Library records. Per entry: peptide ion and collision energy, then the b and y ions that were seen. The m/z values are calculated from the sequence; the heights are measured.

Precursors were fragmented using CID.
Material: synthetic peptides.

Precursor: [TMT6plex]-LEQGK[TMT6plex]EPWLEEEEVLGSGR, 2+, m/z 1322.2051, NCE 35
376.194	2.0 (y4)
472.297	7.0 (b2)
489.278	5.0 (y5)
588.346	10.0 (y6)
600.355	5.0 (b3)
657.377	2.0 (b4)
717.389	11.0 (y7)
770.450	3.0 (b9(2+))
834.972	2.0 (b10(2+))
846.432	14.0 (y8)
899.493	3.0 (b11(2+))
964.014	7.0 (b12(2+))
975.474	21.0 (y9)
994.020	2.0 (y15(2+))
1014.635	20.0 (b5)
1022.531	7.0 (y16(2+))
1028.536	18.0 (b13(2+))
1078.070	16.0 (b14(2+))
1086.560	12.0 (y17(2+))
1104.517	12.0 (y10)
1134.612	9.0 (b15(2+))
1143.677	66.0 (b6)
1151.082	9.0 (y18(2+))
1163.123	4.0 (b16(2+))
1206.639	4.0 (b17(2+))
1217.601	13.0 (y11)
1235.149	10.0 (b18(2+))
1240.730	12.0 (b7)
1403.680	3.0 (y12)
1426.809	10.0 (b8)
1500.733	100.0 (y13)
1539.894	12.0 (b9)
1629.776	15.0 (y14)
1668.936	21.0 (b10)
1797.979	12.0 (b11)
1927.021	10.0 (b12)
1987.033	3.0 (y15)

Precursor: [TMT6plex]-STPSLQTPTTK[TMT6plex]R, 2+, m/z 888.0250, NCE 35
317.202	15.4 (b1)
418.250	53.9 (b2)
532.377	7.7 (y2)
587.361	15.4 (y8(2+))
602.335	23.1 (b4)
633.424	7.7 (y3)
679.404	53.9 (y10(2+))
715.419	23.1 (b5)
729.927	23.1 (y11(2+))
800.969	23.1 (b11(2+))
831.525	84.6 (y5)
843.477	69.2 (b6)
932.573	30.8 (y6)
944.525	38.5 (b7)
1060.631	23.1 (y7)
1173.715	15.4 (y8)
1357.800	100.0 (y10)
1458.848	15.4 (y11)
1600.931	23.1 (b11)

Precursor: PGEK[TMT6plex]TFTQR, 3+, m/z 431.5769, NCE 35
155.081	5.0 (b2)
175.119	3.0 (y1)
284.124	8.0 (b3)
303.178	2.0 (y2)
321.195	41.0 (b4(2+))
371.718	7.0 (b5(2+))
404.225	34.0 (y3)
445.253	10.0 (b6(2+))
495.777	3.0 (b7(2+))
505.303	30.0 (y6(2+))
551.294	24.0 (y4)
559.806	3.0 (b8(2+))
569.825	26.0 (y7(2+))
598.335	100.0 (y8(2+))
641.382	2.0 (b4)
652.341	18.0 (y5)

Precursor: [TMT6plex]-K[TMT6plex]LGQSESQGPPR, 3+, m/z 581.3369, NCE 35
175.119	6.0 (y1)
213.627	2.4 (y4(2+))
272.172	4.8 (y2)
294.218	9.6 (b1(2+))
350.760	10.8 (b2(2+))
369.224	9.6 (y3)
379.270	14.5 (b3(2+))
385.693	1.2 (y7(2+))
426.246	13.3 (y4)
429.209	19.3 (y8(2+))
443.300	31.3 (b4(2+))
486.816	27.7 (b5(2+))
493.239	3.6 (y9(2+))
521.749	16.9 (y10(2+))
551.337	56.6 (b6(2+))
554.305	12.0 (y5)
587.428	3.6 (b1)
594.853	18.1 (b7(2+))
641.337	31.3 (y6)
658.882	47.0 (b8(2+))
687.393	100.0 (b9(2+))
700.512	3.6 (b2)
735.919	10.8 (b10(2+))
757.534	12.0 (b3)
770.379	14.5 (y7)
784.446	36.1 (b11(2+))
857.411	20.5 (y8)
885.592	2.4 (b4)
972.624	1.2 (b5)
985.470	4.8 (y9)
1042.491	12.0 (y10)
1155.575	8.4 (y11)

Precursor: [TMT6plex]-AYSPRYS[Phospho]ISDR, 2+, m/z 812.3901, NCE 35
290.146	4.0 (y2)
301.207	11.0 (b1)
329.134	3.0 (y5(2+))
377.178	18.0 (y3)
402.732	3.0 (b5(2+))
464.271	20.0 (b2)
484.264	3.0 (b6(2+))
490.262	17.0 (y4)
537.242	3.0 (y8(2+))
551.303	18.0 (b3)
567.763	23.0 (b7(2+))
580.758	3.0 (y9(2+))
624.305	10.0 (b8(2+))
648.355	10.0 (b4)
657.260	9.0 (y5)
662.290	10.0 (y10(2+))
667.821	12.0 (b9(2+))
725.334	16.0 (b10(2+))
804.457	73.0 (b5)
820.324	3.0 (y6)
967.520	16.0 (b6)
976.425	17.0 (y7)
1073.478	19.0 (y8)
1134.518	4.0 (b7)
1160.510	22.0 (y9)
1247.602	25.0 (b8)
1323.573	12.0 (y10)
1334.634	2.0 (b9)
1449.661	100.0 (b10)